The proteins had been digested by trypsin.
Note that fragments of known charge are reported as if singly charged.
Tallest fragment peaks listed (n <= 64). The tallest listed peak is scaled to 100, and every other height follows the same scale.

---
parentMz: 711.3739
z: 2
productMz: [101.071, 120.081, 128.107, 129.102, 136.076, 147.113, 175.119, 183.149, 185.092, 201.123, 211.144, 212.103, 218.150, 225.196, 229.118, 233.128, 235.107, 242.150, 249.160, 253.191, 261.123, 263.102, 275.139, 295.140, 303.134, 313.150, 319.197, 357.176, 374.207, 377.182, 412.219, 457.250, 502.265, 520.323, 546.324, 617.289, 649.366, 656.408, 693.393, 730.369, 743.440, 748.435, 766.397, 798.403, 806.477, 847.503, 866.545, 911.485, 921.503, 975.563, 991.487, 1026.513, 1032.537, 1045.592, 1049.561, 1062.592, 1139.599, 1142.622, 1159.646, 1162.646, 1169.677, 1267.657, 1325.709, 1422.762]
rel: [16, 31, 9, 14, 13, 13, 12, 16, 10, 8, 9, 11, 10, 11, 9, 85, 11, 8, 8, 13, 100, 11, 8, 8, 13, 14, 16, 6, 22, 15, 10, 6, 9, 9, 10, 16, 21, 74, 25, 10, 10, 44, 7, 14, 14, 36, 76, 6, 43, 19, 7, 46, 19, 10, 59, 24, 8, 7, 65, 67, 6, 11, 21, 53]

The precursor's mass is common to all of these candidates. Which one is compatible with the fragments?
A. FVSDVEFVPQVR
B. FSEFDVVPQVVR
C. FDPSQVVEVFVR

Answer: C (FDPSQVVEVFVR).

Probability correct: 99%
Assigned peaks: 101.071: immonium Q, 120.081: immonium F, 175.119: y(1), 235.107: a(2), 263.102: b(2), 295.140: int(PSQ-H2O), 313.150: int(PSQ), 412.219: int(PSQV), 520.323: y(4), 649.366: y(5), 748.435: y(6), 847.503: y(7), 975.563: y(8), 1062.592: y(9), 1142.622: y(10)-NH3, 1159.646: y(10)